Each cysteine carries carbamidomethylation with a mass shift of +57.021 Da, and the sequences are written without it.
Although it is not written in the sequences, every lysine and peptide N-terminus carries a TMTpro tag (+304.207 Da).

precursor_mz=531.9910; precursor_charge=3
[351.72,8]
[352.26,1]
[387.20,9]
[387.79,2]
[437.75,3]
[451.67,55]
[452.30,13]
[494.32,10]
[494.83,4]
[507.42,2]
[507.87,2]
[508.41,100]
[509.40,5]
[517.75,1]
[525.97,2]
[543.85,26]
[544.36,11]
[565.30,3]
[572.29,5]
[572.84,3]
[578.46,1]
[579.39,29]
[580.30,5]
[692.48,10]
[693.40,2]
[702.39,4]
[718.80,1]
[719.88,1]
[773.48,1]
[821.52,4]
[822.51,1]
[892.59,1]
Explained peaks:
mz,ion
579.39,y3 +AGK
692.48,y4 +I
821.52,y5 +E
892.59,y6 +A
565.30,b2 +IF
702.39,b3 +H
351.72,b3++
773.48,b4 +A
387.20,b4++
451.67,b5++ +E
543.85,b7++ +IA
572.29,b8++ +G
437.75,y6-H2O++
508.41,y2 or b6++
580.30,y3 13C
693.40,y4 13C
822.51,y5 13C
Matches:
#1 IFHAEIAGK	very high, 99%
Chemical formula: C62[13C]14H122N14[15N]4O18 | Calculated mass: 1592.9536 Da | Error: -1.5 ppm | Share of listed intensity explained: 82% | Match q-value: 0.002 | Protein: Malate dehydrogenase (mdh, A0A291QDZ5) | Location: 196-204 | Observed mass: 1592.951 Da | Cleavage: one end was not made by the enzyme

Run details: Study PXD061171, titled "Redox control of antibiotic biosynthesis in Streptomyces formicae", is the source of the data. Source species: Streptomyces formicae. Sample conditions: material: whole-cell biomass; medium: SFM agar; time: 5 days growth. The proteins had been digested by trypsin. These are CID spectra acquired on Orbitrap Eclipse. Fragment m/z values are accurate only to about 0.5.